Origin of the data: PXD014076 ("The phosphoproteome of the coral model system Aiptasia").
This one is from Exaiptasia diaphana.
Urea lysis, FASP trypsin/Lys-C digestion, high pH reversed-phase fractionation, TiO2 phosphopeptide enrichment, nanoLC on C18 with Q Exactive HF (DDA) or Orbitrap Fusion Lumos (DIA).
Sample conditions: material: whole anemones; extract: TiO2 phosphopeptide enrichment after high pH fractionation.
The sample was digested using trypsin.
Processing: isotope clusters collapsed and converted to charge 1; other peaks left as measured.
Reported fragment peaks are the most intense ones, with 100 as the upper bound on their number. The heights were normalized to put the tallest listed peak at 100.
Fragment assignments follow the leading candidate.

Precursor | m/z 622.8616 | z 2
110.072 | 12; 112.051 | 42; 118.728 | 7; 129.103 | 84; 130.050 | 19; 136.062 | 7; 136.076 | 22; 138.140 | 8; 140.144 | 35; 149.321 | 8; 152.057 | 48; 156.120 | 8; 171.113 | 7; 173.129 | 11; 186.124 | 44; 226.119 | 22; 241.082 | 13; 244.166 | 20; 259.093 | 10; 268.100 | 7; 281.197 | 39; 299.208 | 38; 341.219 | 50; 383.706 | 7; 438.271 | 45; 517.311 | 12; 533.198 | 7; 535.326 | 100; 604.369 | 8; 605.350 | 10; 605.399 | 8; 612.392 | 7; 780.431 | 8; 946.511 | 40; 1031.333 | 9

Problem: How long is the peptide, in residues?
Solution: 11 residues in total.

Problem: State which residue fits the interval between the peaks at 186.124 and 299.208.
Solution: Gap 113.084: leucine or isoleucine (L/I), residue mass 113.084.

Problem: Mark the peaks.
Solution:
m/z 244.166: y2 +PK
m/z 341.219: y3 +P
m/z 438.271: y4 +P
m/z 535.326: y5 +P
m/z 946.511: y8 +PQW
m/z 186.124: b2 +GK
m/z 299.208: b3 +L
m/z 129.103: y1-H2O
m/z 281.197: b3-H2O
m/z 226.119: PQ internal

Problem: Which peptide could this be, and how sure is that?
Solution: GKLPQWPPPPK
P(correct): 99%
Competing matches: n/a

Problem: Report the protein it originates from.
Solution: non-specific serine/threonine protein kinase (A0A913YCT5), residues 17500 to 17510.

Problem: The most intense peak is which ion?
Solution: That's y5 at m/z 535.326, in other words the last 5 residues (PPPPK), charge 1+.